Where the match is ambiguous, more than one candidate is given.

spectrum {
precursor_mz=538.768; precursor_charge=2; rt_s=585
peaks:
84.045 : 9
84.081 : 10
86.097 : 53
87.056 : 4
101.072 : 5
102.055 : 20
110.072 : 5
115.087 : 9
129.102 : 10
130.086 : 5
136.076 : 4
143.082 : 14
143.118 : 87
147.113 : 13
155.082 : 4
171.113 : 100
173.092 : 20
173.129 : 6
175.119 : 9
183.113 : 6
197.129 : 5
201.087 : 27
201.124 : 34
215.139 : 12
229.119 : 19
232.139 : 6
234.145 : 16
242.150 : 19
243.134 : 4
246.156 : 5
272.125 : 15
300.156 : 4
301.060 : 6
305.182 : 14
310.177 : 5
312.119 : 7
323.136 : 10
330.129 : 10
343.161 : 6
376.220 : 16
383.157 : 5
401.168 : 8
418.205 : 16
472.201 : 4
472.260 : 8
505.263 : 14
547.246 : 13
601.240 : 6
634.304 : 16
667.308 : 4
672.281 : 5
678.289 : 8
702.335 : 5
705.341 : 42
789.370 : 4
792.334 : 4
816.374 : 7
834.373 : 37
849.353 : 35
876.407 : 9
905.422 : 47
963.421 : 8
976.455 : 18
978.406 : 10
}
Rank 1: LSSSTEPEAR (prob. 0.90)
Elemental formula: C43H73N13O19; Explained intensity: 19%; Bond coverage: 7 of 9; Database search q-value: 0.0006
Labelled peaks:
mz,ion
84.045,Imm-E-H2O
86.097,Imm-L/I
102.055,Imm-E
173.129,a2
175.119,y1
183.113,b2-H2O
201.124,b2
246.156,y2
343.161,y6-NH3++
472.260,y4
702.335,b7
789.370,y7
876.407,y8
963.421,y9
Another precursor seems to contribute: VAAEAEEAASK (2+, m/z 538.27): y1 147.113, b2 171.113, y2 234.145, b3 242.150, y3 305.182, y4 376.220, y5 505.263, y6 634.304, y7 705.341, y9 905.422, y10 976.455

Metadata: Enzymatic digestion was performed using trypsin. Precursors were fragmented using HCD.